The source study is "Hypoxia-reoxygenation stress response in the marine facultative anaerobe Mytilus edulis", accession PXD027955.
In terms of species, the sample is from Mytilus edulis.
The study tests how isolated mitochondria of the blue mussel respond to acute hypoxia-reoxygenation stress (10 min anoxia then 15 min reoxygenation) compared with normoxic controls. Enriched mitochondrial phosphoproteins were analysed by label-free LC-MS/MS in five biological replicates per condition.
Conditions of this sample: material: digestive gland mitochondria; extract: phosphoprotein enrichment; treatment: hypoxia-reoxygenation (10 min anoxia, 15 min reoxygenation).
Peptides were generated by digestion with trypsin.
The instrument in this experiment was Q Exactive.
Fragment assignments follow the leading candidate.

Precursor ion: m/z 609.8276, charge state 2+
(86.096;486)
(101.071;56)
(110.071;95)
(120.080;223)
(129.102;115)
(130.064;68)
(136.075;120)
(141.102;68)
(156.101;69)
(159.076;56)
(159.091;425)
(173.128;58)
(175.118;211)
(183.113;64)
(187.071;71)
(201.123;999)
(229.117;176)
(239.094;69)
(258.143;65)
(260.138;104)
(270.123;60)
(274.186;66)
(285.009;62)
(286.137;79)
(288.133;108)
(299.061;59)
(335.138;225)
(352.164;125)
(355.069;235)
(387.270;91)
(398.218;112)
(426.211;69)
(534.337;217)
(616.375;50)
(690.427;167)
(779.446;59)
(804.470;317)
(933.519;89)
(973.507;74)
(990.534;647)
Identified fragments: a2 at 201.123; y9 at 990.534; immonium L/I at 86.096; y7 at 804.470; immonium F at 120.080; y4 at 534.337; y1 at 175.118; b2 at 229.117; y6 at 690.427; y3 at 387.270; y8 at 933.519; b3 at 286.137; y9-NH3 at 973.507; internal GE at 187.071; y2 at 274.186; a3 at 258.143; internal GE-CO at 159.076; y5-NH3 at 616.375
Best candidate: DIGENGVFLVR
Estimated probability: 99%
Could also be: -
PTMs: none | Error: +0.2 ppm | Share of listed intensity explained: 63% | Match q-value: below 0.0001 | Species: Mytilus edulis | Observed mass: 1217.641 Da | Residues whose order the peaks leave open: D1-I2, G6-V7